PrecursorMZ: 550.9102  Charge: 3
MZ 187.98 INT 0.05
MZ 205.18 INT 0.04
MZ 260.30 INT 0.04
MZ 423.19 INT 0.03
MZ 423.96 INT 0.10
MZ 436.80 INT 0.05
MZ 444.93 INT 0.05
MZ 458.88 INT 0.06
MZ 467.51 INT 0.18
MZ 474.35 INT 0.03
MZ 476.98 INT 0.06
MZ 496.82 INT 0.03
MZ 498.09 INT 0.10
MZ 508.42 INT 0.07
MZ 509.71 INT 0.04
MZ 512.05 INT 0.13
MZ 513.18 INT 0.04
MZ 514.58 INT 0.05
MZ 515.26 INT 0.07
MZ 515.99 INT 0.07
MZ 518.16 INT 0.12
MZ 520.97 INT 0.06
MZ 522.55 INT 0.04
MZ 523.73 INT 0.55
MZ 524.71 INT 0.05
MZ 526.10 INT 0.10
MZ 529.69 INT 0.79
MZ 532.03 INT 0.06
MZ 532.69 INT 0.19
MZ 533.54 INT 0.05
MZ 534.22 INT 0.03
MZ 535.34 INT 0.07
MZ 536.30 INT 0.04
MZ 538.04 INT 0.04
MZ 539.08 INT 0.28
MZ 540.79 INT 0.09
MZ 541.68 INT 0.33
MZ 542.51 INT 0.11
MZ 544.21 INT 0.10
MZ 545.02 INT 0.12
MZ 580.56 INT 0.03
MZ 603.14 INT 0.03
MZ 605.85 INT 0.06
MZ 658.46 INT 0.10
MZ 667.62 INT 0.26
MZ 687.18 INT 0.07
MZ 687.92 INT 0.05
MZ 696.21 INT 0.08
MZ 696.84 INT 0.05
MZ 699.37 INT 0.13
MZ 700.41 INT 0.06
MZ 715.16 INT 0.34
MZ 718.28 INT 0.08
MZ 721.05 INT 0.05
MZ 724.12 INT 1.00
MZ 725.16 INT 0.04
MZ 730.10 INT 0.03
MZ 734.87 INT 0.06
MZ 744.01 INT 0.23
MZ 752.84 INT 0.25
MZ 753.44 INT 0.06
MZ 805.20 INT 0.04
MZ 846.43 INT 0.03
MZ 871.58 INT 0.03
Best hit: GM[+15.9949]LREDSM[+15.9949]M[+15.9949]EYLK
Estimated probability: 99%
Could also be: none in contention
Modified residues: oxidation on M2, oxidation on M8 and oxidation on M9 | Formula: C67H111N17O25S3 | Calculated mass: 1649.7099 Da | Mass error: -0.7 ppm | Bond coverage: 9 of 12 | Source protein: Radixin (RDX, P35241) | Residues: 181-193 | Taxon: Homo sapiens | Observed mass: 1649.709 Da | Order taken from the database: G1-M2, E5-D6, M9-E10
Interpreted peaks: b2 = 205.18; y2 = 260.30; y3 = 423.19; y6(2+) = 423.96; y7(2+) = 467.51; b4 = 474.35; b9-H2O(2+) or b9-NH3(2+) = 541.68; precursor-H2O(3+) = 545.02; y10-H2O(2+) = 658.46; y10(2+) = 667.62; b11(2+) = 696.21; y5 = 699.37; y5 iso1 = 700.41; b6 = 718.28; y11(2+) = 724.12; b12-H2O(2+) = 744.01; b12(2+) = 752.84; y6 = 846.43

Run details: The biological material was derived from Homo sapiens. Run on LTQ FT. Fragment tolerance: 0.5 m/z.